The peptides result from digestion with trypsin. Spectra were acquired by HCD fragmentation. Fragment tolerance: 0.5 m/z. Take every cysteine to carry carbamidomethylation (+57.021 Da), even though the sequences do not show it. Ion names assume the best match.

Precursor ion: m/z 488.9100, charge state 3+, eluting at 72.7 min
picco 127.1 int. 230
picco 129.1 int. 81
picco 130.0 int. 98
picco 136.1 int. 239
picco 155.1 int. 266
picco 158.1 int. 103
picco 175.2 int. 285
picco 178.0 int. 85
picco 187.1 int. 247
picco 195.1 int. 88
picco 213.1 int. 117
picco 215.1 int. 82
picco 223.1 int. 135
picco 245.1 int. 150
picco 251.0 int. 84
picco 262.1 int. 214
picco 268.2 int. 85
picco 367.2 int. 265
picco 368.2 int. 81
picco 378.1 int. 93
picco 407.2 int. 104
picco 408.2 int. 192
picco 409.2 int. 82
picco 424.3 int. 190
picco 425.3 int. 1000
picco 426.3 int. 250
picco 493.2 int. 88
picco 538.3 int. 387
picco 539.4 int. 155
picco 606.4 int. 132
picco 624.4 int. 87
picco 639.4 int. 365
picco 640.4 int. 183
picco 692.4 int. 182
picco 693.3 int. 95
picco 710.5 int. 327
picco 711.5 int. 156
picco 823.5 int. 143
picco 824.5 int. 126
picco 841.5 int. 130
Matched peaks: 175.2 = y1+, 262.1 = y2+, 425.3 = y3+, 538.3 = y4+, 639.4 = y5+, 710.5 = y6+, 841.5 = y7+, 155.1 = b2+, 424.3 = b5+, 624.4 = b7+, 378.1 = b8++, 158.1 = y1-NH3+, 692.4 = y6-H2O+, 606.4 = b7-H2O+, 127.1 = a2+, 407.2 = y3-H2O+ or b5-NH3+, 136.1 = immonium Y, 426.3 = y3+ 13C, 539.4 = y4+ 13C, 640.4 = y5+ 13C, 693.3 = y6-H2O+ 13C, 711.5 = y6+ 13C
Putative peptide: GPGPDSLMATLYSR (0.99)
PTMs: none | Monoisotopic mass: 1463.7079 Da | Share of listed intensity explained: 70% | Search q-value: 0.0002 | Precursor neutral mass: 1463.708 Da